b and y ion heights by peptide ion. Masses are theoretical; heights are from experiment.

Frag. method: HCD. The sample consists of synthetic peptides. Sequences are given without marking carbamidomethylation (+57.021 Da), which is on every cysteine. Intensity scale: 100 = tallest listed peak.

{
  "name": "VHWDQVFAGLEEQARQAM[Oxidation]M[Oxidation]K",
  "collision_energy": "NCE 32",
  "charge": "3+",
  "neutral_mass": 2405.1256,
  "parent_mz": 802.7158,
  "MZ": [147.113, 237.135, 294.148, 423.214, 441.184, 456.722, 498.242, 512.221, 538.241, 562.763, 666.299, 712.337, 747.856, 765.368, 770.365, 796.380, 821.390, 867.418, 870.924, 912.436, 934.953, 983.473, 992.467, 995.476, 1040.495, 1057.000, 1085.506, 1124.519, 1130.517, 1153.579, 1253.561, 1366.645, 1423.667, 1494.704, 1641.772],
  "rel": [6, 100, 6, 21, 3, 2, 3, 1, 6, 2, 10, 4, 5, 8, 19, 4, 12, 3, 9, 4, 7, 6, 12, 3, 5, 2, 31, 4, 3, 2, 4, 2, 4, 3, 2],
  "label": ["y1", "b2", "y2", "b3", "y3", "b7^2", "y8^2", "y4", "b4", "y9^2", "b5", "y12^2", "y13^2", "b6", "b13^2", "y6", "y14^2", "y7", "y15^2", "b7", "y16^2", "b8", "y17^2", "y8", "b9", "b18^2", "y18^2", "y9", "b19^2", "b10", "y10", "y11", "y12", "y13", "y14"]
}

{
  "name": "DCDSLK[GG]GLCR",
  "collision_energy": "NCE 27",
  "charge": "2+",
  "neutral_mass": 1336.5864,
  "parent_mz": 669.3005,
  "MZ": [175.119, 276.065, 335.150, 374.200, 391.092, 430.742, 448.234, 474.258, 478.124, 505.255, 531.772, 591.208, 611.787, 747.393, 833.346, 860.477, 890.367, 947.509, 1003.451, 1062.536, 1163.482],
  "rel": [10, 27, 20, 2, 18, 3, 6, 4, 21, 100, 7, 9, 16, 63, 16, 25, 2, 38, 5, 49, 3],
  "label": ["y1", "b2", "y2", "y5^2", "b3", "y6^2", "y3", "y7^2", "b4", "y4", "y8^2", "b5", "y9^2", "y5", "b6", "y6", "b7", "y7", "b8", "y8", "b9"]
}

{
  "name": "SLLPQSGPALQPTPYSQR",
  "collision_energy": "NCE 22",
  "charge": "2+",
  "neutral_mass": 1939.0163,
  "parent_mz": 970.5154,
  "MZ": [201.123, 314.207, 390.210, 626.351, 650.326, 683.372, 813.915, 848.426, 851.462, 870.457, 964.546, 976.485, 1089.569, 1092.605, 1257.659, 1290.705, 1314.680, 1401.712, 1626.823],
  "rel": [3, 2, 1, 2, 6, 2, 100, 16, 1, 13, 5, 9, 2, 8, 6, 2, 5, 4, 5],
  "label": ["b2", "b3", "y3", "b6", "y5", "b7", "y15^2", "y7", "b9", "y16^2", "b10", "y8", "y9", "b11", "y11", "b13", "y12", "y13", "y15"]
}

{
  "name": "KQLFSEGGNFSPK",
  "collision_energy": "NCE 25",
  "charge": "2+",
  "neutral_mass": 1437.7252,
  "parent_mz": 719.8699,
  "MZ": [147.113, 244.166, 257.161, 331.198, 370.245, 517.313, 592.309, 604.345, 646.817, 649.330, 655.822, 706.352, 733.388, 835.394, 922.427, 961.474, 1069.495, 1108.542, 1182.579, 1195.574, 1310.638],
  "rel": [5, 80, 18, 22, 32, 22, 5, 2, 35, 2, 27, 45, 15, 20, 75, 8, 75, 10, 100, 48, 40],
  "label": ["y1", "y2", "b2", "y3", "b3", "b4", "y5", "b5", "b12^2", "y6", "y12^2", "y7", "b6", "y8", "y9", "b9", "y10", "b10", "y11", "b11", "y12"]
}

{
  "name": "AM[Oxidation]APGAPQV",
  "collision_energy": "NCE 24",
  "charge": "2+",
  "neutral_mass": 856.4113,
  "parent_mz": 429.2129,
  "MZ": [118.086, 219.080, 246.145, 290.117, 343.198, 414.235, 444.191, 515.228, 568.309, 612.281, 639.346, 740.340],
  "rel": [18, 13, 4, 13, 42, 2, 7, 100, 12, 8, 7, 15],
  "label": ["y1", "b2", "y2", "b3", "y3", "y4", "b5", "b6", "y6", "b7", "y7", "b8"]
}

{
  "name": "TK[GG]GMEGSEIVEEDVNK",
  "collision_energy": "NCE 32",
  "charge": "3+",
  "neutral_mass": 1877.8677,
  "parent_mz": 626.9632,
  "MZ": [147.113, 261.156, 331.152, 344.193, 360.224, 401.214, 403.179, 416.706, 475.251, 524.242, 532.255, 604.294, 661.297, 718.319, 733.336, 805.351, 832.405, 934.393, 945.489, 1047.478],
  "rel": [21, 47, 4, 14, 17, 8, 4, 6, 19, 3, 8, 42, 13, 15, 100, 18, 99, 91, 19, 24],
  "label": ["y1", "y2", "b5^2", "b2", "y3", "b3", "b7^2", "y7^2", "y4", "b9^2", "b4", "y5", "b5", "b6", "y6", "b7", "y7", "b8", "y8", "b9"]
}

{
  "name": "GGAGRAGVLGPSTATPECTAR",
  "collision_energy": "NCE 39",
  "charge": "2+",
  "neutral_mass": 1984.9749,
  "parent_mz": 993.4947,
  "MZ": [175.119, 186.087, 243.109, 246.156, 347.204, 399.210, 470.247, 507.234, 527.268, 626.337, 733.330, 739.421, 796.442, 834.377, 905.415, 906.439, 1006.462, 1081.575, 1152.612, 1190.547, 1247.568, 1253.660, 1360.653, 1479.755, 1516.742, 1587.780],
  "rel": [100, 8, 12, 21, 8, 38, 8, 46, 8, 25, 38, 33, 25, 17, 17, 8, 12, 12, 17, 42, 88, 33, 42, 21, 21, 25],
  "label": ["y1", "b3", "b4", "y2", "y3", "b5", "b6", "y4", "b7", "b8", "y6", "b9", "b10", "y7", "y8", "b20^2", "y9", "b13", "b14", "y11", "y12", "b15", "y13", "b17", "y15", "y16"]
}

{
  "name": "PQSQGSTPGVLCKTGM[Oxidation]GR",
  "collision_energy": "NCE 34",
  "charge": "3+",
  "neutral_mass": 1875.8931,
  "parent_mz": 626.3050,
  "MZ": [175.119, 226.119, 232.140, 313.151, 333.174, 379.176, 413.189, 436.197, 441.209, 469.731, 498.231, 519.265, 537.245, 547.776, 585.263, 596.302, 646.826, 665.340, 686.310, 690.342, 718.853, 721.359, 782.882, 825.371, 826.398, 840.385, 890.427, 938.455, 939.453, 1037.523, 1052.537, 1094.545, 1191.597, 1292.645, 1436.698],
  "rel": [9, 83, 6, 19, 3, 2, 17, 16, 9, 15, 5, 5, 43, 7, 4, 100, 14, 31, 14, 7, 29, 2, 6, 51, 50, 20, 5, 36, 21, 3, 2, 9, 41, 4, 4],
  "label": ["y1", "b2", "y2", "b3", "y6^2", "y3", "y7^2", "y4", "b4", "y8^2", "b5", "y9^2", "y5", "y10^2", "b6", "y11^2", "y12^2", "y6", "b7", "y13^2", "y14^2", "b14^2", "y15^2", "y7", "y16^2", "b9", "y17^2", "y8", "b10", "y9", "b11", "y10", "y11", "y12", "y14"]
}

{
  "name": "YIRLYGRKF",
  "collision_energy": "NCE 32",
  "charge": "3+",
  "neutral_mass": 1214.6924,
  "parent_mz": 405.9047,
  "MZ": [166.086, 217.132, 277.155, 294.181, 433.256, 461.767, 470.280, 507.304, 525.814, 526.822, 546.340, 670.367, 766.425, 783.451, 922.526],
  "rel": [33, 2, 3, 4, 11, 12, 34, 19, 3, 100, 4, 12, 2, 11, 2],
  "label": ["y1", "b3^2", "b2", "y2", "b3", "b7^2", "y7^2", "y4", "b8^2", "y8^2", "b4", "y5", "b6", "y6", "b7"]
}

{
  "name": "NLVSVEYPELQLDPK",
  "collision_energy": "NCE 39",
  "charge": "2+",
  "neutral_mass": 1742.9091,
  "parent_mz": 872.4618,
  "MZ": [147.113, 228.134, 244.166, 327.203, 359.193, 414.235, 470.261, 472.277, 600.335, 642.346, 713.419, 939.515, 1102.578, 1231.620, 1417.721],
  "rel": [9, 100, 86, 56, 7, 6, 13, 8, 8, 2, 10, 27, 8, 4, 3],
  "label": ["y1", "b2", "y2", "b3", "y3", "b4", "y8^2", "y4", "y5", "b6", "y6", "y8", "y9", "y10", "y12"]
}

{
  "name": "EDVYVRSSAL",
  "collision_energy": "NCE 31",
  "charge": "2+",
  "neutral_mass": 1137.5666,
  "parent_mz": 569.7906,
  "MZ": [132.102, 203.139, 245.077, 344.145, 398.222, 447.756, 507.209, 533.304, 632.373, 762.378, 795.436, 849.410, 894.504, 936.442, 1007.479, 1009.531],
  "rel": [30, 16, 60, 21, 6, 2, 3, 48, 67, 2, 100, 2, 33, 7, 10, 6],
  "label": ["y1", "y2", "b2", "b3", "y7^2", "y8^2", "b4", "y5", "y6", "b6", "y7", "b7", "y8", "b8", "b9", "y9"]
}

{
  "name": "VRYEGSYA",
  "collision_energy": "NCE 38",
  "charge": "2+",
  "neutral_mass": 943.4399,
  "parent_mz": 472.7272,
  "MZ": [253.118, 256.177, 419.240, 548.283, 605.304, 692.336, 855.400],
  "rel": [25, 21, 5, 33, 42, 100, 8],
  "label": ["y2", "b2", "b3", "b4", "b5", "b6", "b7"]
}

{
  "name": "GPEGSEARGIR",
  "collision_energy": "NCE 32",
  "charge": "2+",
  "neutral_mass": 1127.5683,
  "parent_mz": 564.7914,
  "MZ": [155.081, 175.119, 284.124, 286.685, 345.224, 351.206, 394.722, 423.233, 428.178, 487.754, 536.281, 572.363, 784.358, 845.459, 954.464, 974.501],
  "rel": [28, 63, 15, 18, 13, 4, 5, 100, 4, 9, 19, 20, 8, 8, 35, 7],
  "label": ["b2", "y1", "b3", "y5^2", "y3", "y6^2", "y7^2", "y8^2", "b5", "y9^2", "y10^2", "y5", "b8", "y8", "b10", "y9"]
}

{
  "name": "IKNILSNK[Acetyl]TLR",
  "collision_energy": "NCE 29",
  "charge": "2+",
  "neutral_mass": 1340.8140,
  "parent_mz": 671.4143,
  "MZ": [175.119, 242.186, 288.203, 356.229, 389.251, 469.313, 559.356, 582.397, 614.872, 673.399, 760.431, 873.515, 986.599, 1100.642, 1228.737],
  "rel": [7, 27, 2, 20, 6, 14, 3, 7, 45, 9, 53, 72, 34, 100, 1],
  "label": ["y1", "b2", "y2", "b3", "y3", "b4", "y4", "b5", "y10^2", "y5", "y6", "y7", "y8", "y9", "y10"]
}